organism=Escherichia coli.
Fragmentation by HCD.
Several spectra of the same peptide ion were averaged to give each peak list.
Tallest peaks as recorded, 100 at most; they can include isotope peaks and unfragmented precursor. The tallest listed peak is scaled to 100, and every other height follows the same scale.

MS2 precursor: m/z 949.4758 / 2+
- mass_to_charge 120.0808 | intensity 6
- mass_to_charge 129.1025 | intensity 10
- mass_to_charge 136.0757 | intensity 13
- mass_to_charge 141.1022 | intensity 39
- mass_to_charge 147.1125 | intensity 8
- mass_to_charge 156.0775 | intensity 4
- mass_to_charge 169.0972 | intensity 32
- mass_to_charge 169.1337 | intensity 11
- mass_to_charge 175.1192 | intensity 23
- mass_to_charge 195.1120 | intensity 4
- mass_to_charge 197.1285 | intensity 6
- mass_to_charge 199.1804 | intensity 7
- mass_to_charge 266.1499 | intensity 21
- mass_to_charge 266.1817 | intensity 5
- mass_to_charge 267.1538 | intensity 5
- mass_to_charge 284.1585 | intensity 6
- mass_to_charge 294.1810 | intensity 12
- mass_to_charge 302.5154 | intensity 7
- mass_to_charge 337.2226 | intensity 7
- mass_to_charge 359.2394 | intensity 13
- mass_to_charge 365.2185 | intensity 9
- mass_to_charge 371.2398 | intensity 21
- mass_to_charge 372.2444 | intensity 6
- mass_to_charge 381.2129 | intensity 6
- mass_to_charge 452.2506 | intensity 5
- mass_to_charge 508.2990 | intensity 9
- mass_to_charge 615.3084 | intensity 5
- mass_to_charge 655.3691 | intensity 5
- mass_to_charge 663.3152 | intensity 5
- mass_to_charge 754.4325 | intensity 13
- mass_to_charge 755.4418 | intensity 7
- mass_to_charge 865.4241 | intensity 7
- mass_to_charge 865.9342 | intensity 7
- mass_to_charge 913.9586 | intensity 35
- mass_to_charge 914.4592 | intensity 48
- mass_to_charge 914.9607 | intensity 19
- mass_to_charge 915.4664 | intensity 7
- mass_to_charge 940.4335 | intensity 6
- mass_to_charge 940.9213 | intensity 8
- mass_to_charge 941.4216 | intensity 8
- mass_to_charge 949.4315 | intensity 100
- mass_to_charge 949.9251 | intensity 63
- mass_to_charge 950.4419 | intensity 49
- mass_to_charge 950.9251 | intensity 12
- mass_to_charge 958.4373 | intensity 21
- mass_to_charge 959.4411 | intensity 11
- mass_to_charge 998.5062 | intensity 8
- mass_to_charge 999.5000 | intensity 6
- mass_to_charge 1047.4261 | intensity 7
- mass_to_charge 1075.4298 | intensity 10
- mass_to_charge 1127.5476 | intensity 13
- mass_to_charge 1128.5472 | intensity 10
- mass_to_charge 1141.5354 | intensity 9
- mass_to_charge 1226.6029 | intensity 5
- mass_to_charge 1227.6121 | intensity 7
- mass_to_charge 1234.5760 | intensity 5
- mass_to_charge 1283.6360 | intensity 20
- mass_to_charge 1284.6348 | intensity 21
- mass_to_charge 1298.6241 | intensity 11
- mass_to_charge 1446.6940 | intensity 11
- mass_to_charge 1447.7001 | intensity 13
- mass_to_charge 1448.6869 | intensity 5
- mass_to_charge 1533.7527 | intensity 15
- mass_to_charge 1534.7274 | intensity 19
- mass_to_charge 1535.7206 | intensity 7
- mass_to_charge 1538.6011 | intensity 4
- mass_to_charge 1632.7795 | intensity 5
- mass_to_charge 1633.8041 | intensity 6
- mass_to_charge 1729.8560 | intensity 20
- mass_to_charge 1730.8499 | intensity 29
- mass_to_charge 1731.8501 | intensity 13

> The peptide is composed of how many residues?
Residues: 17.

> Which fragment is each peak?
175.1192	y1
371.2398	y3
508.2990	y4
655.3691	y5
754.4325	y6
998.5062	y8
1127.5476	y9
1283.6360	y11
1446.6940	y12
1729.8560	y15
865.4241	y15++
913.9586	y16++
169.0972	b2
266.1499	b3
365.2185	b4
452.2506	b5
615.3084	b6
141.1022	a2
337.2226	a4
169.1337	internal PV-CO
195.1120	internal PP
197.1285	internal PV
284.1585	internal PVS
294.1810	internal PPV
381.2129	internal PPVS
120.0808	Imm-F
136.0757	Imm-Y
267.1538	b3 iso1
372.2444	y3 iso1
755.4418	y6 iso1
865.9342	y15++ iso1
914.4592	y16++ iso1
914.9607	y16++ iso2
915.4664	y16++ iso3
999.5000	y8 iso1
1128.5472	y9 iso1
1284.6348	y11 iso1
1447.7001	y12 iso1
1448.6869	y12 iso2
1730.8499	y15 iso1
1731.8501	y15 iso2

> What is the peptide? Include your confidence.
APPVSYGVEEDVFHPVR - 0.99